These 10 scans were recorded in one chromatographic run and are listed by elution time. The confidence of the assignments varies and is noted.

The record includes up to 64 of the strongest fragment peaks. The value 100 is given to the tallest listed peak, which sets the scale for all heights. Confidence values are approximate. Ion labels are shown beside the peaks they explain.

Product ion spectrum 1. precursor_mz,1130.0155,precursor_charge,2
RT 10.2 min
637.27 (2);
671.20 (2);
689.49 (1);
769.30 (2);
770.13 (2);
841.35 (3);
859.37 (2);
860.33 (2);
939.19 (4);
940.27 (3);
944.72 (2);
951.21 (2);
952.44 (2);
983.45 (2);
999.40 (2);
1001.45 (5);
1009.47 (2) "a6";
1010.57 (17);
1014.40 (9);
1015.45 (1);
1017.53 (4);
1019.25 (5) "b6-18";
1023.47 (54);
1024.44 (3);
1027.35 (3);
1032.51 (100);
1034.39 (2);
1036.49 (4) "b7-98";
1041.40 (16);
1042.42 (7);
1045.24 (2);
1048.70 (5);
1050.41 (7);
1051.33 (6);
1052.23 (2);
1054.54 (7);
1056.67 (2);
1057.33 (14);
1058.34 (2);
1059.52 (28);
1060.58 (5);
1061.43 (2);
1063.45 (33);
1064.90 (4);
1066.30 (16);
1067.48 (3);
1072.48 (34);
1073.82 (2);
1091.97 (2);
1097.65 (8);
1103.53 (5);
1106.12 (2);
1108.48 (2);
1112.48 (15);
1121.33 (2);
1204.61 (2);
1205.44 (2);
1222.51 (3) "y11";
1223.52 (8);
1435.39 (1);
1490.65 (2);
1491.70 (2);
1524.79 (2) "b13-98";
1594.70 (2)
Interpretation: [TMT6plex]-TS[Phospho]RDTS[Phospho]PSSGSAVSSSK[TMT6plex]
Assignment confidence: 0.20
Next best: [TMT6plex]-TS[Phospho]RDTSPSS[Phospho]GSAVSSSK[TMT6plex], 0.10; [TMT6plex]-T[Phospho]SRDTS[Phospho]PSSGSAVSSSK[TMT6plex], 0.10; [TMT6plex]-TSRDTS[Phospho]PSS[Phospho]GSAVSSSK[TMT6plex], 0.05
Precursor neutral mass: 2258.016 Da

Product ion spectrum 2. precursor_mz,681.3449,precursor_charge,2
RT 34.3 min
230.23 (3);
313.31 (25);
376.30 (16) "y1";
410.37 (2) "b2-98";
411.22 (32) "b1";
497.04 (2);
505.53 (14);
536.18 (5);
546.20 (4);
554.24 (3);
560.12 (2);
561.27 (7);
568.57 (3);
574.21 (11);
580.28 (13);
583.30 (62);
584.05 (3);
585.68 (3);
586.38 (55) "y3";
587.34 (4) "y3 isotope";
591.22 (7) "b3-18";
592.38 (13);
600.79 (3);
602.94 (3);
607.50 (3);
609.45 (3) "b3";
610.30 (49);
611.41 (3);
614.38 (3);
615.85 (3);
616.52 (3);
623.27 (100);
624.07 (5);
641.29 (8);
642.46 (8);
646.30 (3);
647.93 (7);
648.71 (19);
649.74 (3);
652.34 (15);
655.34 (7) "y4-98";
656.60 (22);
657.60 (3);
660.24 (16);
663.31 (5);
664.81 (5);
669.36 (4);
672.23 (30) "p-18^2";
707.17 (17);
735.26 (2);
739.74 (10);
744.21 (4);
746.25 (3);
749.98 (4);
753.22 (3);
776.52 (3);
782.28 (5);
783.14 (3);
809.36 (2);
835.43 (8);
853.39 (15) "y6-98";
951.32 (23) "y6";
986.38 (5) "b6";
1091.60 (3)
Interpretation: [TMT6plex]-T[Phospho]PTS[Phospho]PIK[TMT6plex]
Assignment confidence: 0.60
Next best: [TMT6plex]-T[Phospho]PTS[Phospho]PLK[TMT6plex], 0.35
Precursor neutral mass: 1360.675 Da

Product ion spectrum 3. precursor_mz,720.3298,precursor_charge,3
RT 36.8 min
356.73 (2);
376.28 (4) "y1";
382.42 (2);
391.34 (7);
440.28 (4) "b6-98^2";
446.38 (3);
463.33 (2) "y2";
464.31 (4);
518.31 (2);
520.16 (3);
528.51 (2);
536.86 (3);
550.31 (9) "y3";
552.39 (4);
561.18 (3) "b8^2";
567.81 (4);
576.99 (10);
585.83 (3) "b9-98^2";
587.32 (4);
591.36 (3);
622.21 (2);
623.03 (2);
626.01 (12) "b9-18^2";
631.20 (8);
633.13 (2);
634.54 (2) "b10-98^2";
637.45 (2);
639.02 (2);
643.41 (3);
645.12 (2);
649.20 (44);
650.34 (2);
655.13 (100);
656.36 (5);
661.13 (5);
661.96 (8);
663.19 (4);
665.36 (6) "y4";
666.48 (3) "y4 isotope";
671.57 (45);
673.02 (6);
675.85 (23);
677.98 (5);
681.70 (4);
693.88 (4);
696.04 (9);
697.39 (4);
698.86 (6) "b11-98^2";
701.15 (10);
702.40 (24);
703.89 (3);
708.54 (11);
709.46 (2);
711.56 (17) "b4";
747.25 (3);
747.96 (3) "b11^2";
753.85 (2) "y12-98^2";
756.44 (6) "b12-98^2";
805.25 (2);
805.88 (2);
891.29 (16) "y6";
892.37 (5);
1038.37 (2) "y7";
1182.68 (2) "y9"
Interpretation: [TMT6plex]-ASS[Phospho]RVS[Phospho]GSFPEDSSK[TMT6plex]
Assignment confidence: 0.45
Next best: [TMT6plex]-AS[Phospho]SRVS[Phospho]GSFPEDSSK[TMT6plex], 0.40; [TMT6plex]-AS[Phospho]S[Phospho]RVSGSFPEDSSK[TMT6plex], 0.05
Precursor neutral mass: 2157.968 Da

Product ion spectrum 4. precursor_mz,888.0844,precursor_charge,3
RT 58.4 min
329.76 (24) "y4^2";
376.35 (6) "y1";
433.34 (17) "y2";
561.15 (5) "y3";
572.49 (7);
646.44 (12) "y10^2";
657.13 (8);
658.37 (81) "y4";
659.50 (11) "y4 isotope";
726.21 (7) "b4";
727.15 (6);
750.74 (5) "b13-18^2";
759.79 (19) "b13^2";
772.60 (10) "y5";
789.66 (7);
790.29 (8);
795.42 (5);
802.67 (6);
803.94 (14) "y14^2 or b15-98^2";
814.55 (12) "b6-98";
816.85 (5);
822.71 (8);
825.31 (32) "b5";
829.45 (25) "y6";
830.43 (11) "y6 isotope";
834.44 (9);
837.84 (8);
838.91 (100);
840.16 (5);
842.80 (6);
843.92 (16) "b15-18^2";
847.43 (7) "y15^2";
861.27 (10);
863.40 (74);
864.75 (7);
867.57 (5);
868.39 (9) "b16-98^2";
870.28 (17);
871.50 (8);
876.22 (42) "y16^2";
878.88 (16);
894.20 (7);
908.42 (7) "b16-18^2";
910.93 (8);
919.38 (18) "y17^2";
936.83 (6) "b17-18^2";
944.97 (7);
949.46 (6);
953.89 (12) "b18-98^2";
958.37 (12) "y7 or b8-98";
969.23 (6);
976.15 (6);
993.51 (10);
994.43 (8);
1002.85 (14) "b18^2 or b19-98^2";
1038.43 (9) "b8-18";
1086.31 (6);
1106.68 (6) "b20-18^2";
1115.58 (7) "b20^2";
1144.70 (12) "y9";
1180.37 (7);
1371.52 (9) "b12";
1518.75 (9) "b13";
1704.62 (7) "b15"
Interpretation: [TMT6plex]-LS[Phospho]SEVSGSGSGNFGEEGNPQGK[TMT6plex]
Assignment confidence: 0.50
Next best: [TMT6plex]-LSS[Phospho]EVSGSGSGNFGEEGNPQGK[TMT6plex], 0.45
Precursor neutral mass: 2661.231 Da

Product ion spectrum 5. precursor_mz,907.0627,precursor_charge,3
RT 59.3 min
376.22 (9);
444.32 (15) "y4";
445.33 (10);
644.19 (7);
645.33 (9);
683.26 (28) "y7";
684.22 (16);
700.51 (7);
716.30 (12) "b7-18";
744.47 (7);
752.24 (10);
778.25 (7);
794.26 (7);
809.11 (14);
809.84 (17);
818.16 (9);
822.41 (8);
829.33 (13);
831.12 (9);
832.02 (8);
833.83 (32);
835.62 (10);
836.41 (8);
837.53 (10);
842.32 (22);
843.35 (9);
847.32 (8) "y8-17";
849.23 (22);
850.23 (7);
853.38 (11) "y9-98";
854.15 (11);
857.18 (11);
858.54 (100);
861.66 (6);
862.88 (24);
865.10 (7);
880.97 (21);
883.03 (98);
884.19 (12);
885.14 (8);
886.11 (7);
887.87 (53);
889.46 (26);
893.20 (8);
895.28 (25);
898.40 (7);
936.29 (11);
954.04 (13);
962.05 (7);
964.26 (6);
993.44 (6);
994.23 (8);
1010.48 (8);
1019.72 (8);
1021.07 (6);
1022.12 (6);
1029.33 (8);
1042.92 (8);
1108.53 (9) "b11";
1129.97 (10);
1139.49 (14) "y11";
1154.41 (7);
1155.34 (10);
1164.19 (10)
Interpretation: [Acetyl]-MEDSASASLSSAAATGTSTST[Phospho]PAAPTAR
Assignment confidence: 0.55
Next best: [Acetyl]-MEDSASASLSSAAATGTSTS[Phospho]TPAAPTAR, 0.20
Precursor neutral mass: 2718.166 Da

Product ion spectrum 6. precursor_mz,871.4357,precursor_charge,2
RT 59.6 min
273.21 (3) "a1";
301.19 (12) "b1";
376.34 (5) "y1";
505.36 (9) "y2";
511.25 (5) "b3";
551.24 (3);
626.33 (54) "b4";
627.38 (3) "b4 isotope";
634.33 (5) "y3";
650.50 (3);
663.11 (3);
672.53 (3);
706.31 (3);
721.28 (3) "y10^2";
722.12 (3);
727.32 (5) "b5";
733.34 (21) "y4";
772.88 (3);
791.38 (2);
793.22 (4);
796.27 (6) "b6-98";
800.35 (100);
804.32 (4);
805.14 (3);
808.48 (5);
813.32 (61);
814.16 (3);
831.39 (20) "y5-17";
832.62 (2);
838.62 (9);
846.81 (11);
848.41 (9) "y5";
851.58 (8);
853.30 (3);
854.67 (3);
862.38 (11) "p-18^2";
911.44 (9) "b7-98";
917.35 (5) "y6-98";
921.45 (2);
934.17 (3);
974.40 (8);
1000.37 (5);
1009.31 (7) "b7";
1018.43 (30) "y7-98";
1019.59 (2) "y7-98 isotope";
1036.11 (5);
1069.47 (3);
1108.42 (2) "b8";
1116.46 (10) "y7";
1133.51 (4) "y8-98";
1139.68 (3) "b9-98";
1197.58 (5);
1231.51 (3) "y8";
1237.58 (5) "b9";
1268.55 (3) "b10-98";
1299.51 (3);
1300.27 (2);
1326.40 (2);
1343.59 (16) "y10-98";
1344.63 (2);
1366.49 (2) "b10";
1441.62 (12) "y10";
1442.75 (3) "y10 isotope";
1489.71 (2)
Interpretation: [TMT6plex]-APIDTS[Phospho]DVEEK[TMT6plex]
Assignment confidence: 0.98
PTMs: a TMT 6/10/11-plex tag on the N-terminus, phosphorylation on S6 and a TMT 6/10/11-plex tag on K11
Mass error: -1.2 ppm
Share of listed intensity explained: 50%
Precursor neutral mass: 1740.857 Da

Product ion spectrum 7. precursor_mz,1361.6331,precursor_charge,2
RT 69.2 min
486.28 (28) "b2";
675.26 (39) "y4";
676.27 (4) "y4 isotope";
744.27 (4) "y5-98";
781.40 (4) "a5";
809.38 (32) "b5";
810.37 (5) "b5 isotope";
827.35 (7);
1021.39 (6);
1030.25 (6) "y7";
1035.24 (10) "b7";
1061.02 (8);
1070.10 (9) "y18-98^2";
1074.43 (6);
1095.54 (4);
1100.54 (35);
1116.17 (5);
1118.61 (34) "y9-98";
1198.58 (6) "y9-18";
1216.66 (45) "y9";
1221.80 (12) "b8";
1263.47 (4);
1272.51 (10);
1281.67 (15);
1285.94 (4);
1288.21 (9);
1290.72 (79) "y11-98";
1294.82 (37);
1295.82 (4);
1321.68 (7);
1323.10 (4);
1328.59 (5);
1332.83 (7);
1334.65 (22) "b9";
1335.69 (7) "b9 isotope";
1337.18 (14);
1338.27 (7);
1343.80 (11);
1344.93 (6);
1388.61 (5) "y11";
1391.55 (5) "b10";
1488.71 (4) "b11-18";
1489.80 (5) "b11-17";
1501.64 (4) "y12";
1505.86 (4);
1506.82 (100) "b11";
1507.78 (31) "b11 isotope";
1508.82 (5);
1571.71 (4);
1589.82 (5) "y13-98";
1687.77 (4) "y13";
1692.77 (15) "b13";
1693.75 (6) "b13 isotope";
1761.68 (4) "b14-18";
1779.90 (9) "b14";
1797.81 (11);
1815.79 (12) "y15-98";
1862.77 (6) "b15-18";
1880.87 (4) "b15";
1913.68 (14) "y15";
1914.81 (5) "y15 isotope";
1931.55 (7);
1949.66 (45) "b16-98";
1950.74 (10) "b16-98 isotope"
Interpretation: [TMT6plex]-QQPPEPEWIGDGESTS[Phospho]PSDK[TMT6plex]
Assignment confidence: 0.95
PTMs: a TMT 6/10/11-plex tag on the N-terminus, phosphorylation on S16 and a TMT 6/10/11-plex tag on K20
Mass error: -2.2 ppm
Share of listed intensity explained: 72%
Precursor neutral mass: 2721.252 Da

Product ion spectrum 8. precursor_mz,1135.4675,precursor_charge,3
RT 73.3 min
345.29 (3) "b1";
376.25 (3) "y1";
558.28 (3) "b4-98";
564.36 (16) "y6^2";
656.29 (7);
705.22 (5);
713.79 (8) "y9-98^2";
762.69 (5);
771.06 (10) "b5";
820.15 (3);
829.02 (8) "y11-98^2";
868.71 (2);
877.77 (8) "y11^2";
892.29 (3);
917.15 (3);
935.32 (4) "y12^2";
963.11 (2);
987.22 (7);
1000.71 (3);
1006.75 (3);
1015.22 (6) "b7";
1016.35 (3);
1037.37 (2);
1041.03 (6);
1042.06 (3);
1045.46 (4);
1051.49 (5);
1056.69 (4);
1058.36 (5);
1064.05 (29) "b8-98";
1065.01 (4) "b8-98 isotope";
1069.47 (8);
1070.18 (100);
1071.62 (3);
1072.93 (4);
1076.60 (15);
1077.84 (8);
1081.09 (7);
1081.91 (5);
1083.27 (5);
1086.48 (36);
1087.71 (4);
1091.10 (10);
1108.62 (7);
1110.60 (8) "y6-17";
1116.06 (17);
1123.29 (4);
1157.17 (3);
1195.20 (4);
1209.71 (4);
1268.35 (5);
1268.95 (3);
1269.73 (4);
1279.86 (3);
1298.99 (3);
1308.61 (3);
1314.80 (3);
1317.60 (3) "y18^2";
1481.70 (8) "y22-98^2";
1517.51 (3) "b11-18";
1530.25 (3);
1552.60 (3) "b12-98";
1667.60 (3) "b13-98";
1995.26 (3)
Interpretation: [TMT6plex]-DS[Phospho]GSDEDFLMEDDDDS[Phospho]DYGSSK[TMT6plex]K[TMT6plex]
Assignment confidence: 0.50
Next best: [TMT6plex]-DSGS[Phospho]DEDFLMEDDDDS[Phospho]DYGSSK[TMT6plex]K[TMT6plex], 0.35; [TMT6plex]-DS[Phospho]GSDEDFLMEDDDDSDYGSS[Phospho]K[TMT6plex]K[TMT6plex], 0.05
Precursor neutral mass: 3403.381 Da

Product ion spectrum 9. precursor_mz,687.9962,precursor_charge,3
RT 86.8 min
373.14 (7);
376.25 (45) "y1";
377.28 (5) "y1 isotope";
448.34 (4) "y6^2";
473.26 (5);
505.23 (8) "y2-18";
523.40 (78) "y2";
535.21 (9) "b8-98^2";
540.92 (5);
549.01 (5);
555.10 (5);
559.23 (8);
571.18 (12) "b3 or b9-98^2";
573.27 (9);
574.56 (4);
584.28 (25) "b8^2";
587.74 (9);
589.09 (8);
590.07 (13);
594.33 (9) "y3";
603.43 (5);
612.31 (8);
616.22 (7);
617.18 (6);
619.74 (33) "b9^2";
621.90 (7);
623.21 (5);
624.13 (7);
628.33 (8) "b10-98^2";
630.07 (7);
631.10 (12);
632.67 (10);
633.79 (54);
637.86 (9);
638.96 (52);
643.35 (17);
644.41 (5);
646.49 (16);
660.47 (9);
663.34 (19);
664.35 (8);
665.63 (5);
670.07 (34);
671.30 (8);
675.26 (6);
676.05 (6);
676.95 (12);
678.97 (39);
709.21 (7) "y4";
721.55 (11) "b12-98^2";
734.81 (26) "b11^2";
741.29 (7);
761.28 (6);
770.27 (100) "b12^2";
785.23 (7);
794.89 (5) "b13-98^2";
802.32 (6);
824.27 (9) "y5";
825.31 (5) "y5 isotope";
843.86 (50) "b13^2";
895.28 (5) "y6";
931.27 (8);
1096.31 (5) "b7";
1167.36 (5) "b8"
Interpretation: [TMT6plex]-DLLS[Phospho]NEDAADDAFK[TMT6plex]
Assignment confidence: 0.90
PTMs: a TMT 6/10/11-plex tag on the N-terminus, phosphorylation on S4 and a TMT 6/10/11-plex tag on K14
Mass error: -2.0 ppm
Share of listed intensity explained: 49%
Precursor neutral mass: 2060.967 Da

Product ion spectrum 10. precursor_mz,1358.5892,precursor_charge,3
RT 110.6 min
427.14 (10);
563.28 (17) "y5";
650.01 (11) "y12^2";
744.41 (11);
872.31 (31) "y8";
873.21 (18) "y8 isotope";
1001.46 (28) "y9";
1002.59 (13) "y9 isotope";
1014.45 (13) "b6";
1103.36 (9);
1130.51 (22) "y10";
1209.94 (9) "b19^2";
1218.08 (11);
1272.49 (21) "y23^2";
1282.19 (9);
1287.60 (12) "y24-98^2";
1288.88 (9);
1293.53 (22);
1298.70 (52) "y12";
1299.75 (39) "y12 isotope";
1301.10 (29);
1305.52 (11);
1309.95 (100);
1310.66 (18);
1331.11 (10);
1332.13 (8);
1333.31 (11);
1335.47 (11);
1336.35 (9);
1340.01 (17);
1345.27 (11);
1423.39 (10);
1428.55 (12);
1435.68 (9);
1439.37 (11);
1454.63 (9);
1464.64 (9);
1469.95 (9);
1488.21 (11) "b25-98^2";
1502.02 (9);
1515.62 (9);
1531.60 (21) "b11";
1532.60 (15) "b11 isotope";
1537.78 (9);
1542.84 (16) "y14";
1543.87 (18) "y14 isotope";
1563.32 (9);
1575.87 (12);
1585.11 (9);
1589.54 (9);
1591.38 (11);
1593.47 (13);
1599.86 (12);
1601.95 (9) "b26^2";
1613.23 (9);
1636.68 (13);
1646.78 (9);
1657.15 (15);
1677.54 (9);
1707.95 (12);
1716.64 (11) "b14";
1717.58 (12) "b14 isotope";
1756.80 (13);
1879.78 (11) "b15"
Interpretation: [TMT6plex]-LIS[Phospho]DFEDTDGEGGAYT[Phospho]DNELDEPAEEPLVSSITR
Assignment confidence: 0.70
Next best: [TMT6plex]-LIS[Phospho]DFEDTDGEGGAY[Phospho]TDNELDEPAEEPLVSSITR, 0.10; [TMT6plex]-LISDFEDT[Phospho]DGEGGAYT[Phospho]DNELDEPAEEPLVSSITR, 0.05
Precursor neutral mass: 4072.746 Da

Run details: The origin of the sample is Homo sapiens. enzyme=trypsin. Run on Orbitrap Fusion Lumos, fragmented with CID. Fragment tolerance: 0.5 m/z.